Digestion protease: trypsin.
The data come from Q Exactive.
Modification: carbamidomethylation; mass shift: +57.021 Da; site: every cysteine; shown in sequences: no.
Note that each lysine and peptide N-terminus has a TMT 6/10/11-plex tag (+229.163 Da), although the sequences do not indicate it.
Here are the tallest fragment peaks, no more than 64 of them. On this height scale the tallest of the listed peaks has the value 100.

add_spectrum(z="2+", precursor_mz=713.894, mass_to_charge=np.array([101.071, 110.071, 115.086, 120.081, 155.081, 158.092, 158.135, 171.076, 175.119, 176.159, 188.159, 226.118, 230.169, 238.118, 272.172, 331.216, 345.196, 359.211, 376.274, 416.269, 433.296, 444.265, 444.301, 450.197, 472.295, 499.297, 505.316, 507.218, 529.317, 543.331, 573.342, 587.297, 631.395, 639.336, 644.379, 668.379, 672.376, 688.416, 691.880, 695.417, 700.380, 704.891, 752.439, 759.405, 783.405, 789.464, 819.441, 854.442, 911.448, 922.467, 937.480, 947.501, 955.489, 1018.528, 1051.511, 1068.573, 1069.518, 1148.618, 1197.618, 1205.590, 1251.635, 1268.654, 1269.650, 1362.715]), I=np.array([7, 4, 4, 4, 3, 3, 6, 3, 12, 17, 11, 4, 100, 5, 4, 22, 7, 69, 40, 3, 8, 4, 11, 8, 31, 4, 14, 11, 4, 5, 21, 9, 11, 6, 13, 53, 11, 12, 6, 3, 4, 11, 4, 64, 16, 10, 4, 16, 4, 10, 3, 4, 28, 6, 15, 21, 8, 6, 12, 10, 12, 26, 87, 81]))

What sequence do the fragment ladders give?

The uncharged mass of the precursor at m/z 713.894 (2+) is 1425.773 Da.

The y series goes from the C-terminus, and its starting value is water plus a proton (19.018):
y1 376.274: +357.256 = K(+229.16)
y2 505.316: +129.042 = E
y3 668.379: +163.063 = Y
y4 783.405: +115.026 = D
y5 854.442: +71.037 = A
y6 955.489: +101.047 = T
y7 1068.573: +113.084 = L/I
Step from the final y ion to the whole peptide (MH+): 358.21 = E with the terminal +229.16

In the b series, reading runs from the N-terminus and begins at a proton (1.007):
b1 359.211: +358.204 = E with the terminal +229.16
b2 472.295: +113.084 = L/I
b3 573.342: +101.047 = T
b4 644.379: +71.037 = A
b5 759.405: +115.026 = D
b6 922.467: +163.062 = Y
b7 1051.511: +129.044 = E
Remaining mass between the last b ion and MH+ - H2O: 357.26 = K(+229.16)

Peptide matched to the spectrum: EITADYEK, computed mass 1425.776 Da. Telling L from I takes more than these masses.

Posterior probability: 99%
Peaks accounted for: 230.169 [whole tag] | 359.211 [b1] | 759.405 [b5] | 668.379 [y3] | 376.274 [y1] | 472.295 [b2] | 955.489 [y6] | 331.216 [a1] | 573.342 [b3] | 1068.573 [y7] | 783.405 [y4] | 854.442 [y5] | 1051.511 [b7] | 505.316 [y2] | 644.379 [b4] | 444.301 [a2] | 704.891 [p-H2O++] | 922.467 [b6] | 937.480 [y6-H2O]